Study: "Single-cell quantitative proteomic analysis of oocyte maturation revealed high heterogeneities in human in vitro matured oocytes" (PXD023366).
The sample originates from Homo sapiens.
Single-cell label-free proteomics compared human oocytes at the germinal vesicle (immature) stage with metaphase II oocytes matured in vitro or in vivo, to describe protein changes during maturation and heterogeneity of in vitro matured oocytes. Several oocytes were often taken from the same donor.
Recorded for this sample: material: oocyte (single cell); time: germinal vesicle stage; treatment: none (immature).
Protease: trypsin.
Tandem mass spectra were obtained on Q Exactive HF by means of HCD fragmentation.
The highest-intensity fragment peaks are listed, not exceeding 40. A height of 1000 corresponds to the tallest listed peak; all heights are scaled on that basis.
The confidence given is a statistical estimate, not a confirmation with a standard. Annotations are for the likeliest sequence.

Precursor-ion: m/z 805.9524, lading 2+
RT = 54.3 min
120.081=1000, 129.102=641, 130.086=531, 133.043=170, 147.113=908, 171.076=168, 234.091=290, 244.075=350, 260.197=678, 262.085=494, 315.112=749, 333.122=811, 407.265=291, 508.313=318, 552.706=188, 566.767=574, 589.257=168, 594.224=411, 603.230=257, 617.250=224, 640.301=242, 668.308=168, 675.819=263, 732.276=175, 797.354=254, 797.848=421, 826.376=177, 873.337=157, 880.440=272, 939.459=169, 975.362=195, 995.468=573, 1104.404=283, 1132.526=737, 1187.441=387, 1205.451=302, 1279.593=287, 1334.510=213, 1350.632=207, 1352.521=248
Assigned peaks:
immonium F	120.081
y1-H2O	129.102
y1-NH3	130.086
y1	147.113
y6	668.308
y8	826.376
y9	939.459
Possible peptides:
* KGFLLLLASPSACYK (prob. 75%)
Observed mass: 1609.890 Da